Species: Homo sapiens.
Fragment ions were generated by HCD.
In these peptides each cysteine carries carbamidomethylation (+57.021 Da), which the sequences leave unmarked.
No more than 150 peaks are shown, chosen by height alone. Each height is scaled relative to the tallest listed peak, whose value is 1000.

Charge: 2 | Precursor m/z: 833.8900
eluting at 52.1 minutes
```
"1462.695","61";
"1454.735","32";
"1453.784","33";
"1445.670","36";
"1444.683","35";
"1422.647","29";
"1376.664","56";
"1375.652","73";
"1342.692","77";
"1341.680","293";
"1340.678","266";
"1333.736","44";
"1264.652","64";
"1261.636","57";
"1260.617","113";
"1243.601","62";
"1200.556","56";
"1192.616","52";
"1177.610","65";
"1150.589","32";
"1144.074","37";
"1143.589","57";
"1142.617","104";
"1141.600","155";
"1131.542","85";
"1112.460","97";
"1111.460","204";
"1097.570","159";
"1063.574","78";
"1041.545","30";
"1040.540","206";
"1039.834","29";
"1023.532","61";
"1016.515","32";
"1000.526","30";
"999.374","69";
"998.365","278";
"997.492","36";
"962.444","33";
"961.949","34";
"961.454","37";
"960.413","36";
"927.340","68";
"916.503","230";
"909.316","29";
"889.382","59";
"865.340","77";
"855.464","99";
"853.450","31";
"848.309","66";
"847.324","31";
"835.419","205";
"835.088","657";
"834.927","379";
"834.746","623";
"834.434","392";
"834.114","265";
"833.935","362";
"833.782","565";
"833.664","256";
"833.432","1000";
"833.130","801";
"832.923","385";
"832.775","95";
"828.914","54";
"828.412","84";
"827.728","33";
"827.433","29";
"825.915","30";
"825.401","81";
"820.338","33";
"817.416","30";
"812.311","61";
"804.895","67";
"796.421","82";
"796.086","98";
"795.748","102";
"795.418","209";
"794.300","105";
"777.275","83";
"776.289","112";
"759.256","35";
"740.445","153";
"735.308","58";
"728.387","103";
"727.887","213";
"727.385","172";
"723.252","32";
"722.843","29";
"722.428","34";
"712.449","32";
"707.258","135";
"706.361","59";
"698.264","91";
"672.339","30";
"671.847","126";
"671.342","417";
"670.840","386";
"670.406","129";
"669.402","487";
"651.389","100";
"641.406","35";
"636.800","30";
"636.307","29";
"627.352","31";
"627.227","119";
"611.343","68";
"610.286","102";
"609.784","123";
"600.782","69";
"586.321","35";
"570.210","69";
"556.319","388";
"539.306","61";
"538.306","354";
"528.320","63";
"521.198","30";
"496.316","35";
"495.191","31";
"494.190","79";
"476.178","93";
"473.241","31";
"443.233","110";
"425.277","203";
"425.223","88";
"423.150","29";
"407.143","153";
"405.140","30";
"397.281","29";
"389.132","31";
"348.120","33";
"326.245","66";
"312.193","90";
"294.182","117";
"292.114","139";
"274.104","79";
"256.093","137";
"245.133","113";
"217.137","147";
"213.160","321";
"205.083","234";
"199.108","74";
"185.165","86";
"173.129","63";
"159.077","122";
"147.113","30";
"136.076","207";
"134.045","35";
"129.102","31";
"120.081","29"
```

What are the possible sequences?
MLPTIIADNAGYDSAD [99%]

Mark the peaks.
669.402 b6; 556.319 b5; 538.306 b5-H2O; 998.365 y10; 205.083 y2; 136.076 immonium Y; 1040.540 b10; 1111.460 y11; 425.277 internal-LPTI; 1097.570 b11; 740.445 b7; 407.143 y4; 217.137 a2; 292.114 y3; 670.406 b6 13C; 159.077 internal-SA; 627.227 y6; 294.182 internal-LPT-H2O; 245.133 b2; 1260.617 b12; 443.233 b4; 794.300 y8-H2O; 651.389 b6-H2O; 855.464 b8; 1112.460 y11 13C; 698.264 y7; 312.193 internal-LPT; 425.223 b4-H2O; 274.104 y3-H2O; 199.108 internal-PT; 1375.652 b13; 999.374 y10 13C; 570.210 y5; 611.343 internal-PTIIAD; 927.340 y9; 528.320 a5; 1243.601 b12-NH3; 539.306 b5-H2O 13C; 1023.532 b10-NH3; 812.311 y8; 1462.695 b14; 1376.664 b13 13C; 1445.670 b14-NH3; 134.045 y1; 1444.683 b14-H2O; 641.406 a6; 496.316 internal-PTIIA; 722.428 b7-H2O; 712.449 a7; 389.132 y4-H2O; 1041.545 b10 13C; 1422.647 y14; 909.316 y9-H2O; 423.150 internal-GYDS

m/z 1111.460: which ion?
The signal at m/z 1111.460 is annotated y11: the last 11 residues (IADNAGYDSAD), charge 1+.

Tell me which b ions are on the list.
b2, b4, b5, b6, b7, b8, b10, b11, b12, b13 and b14.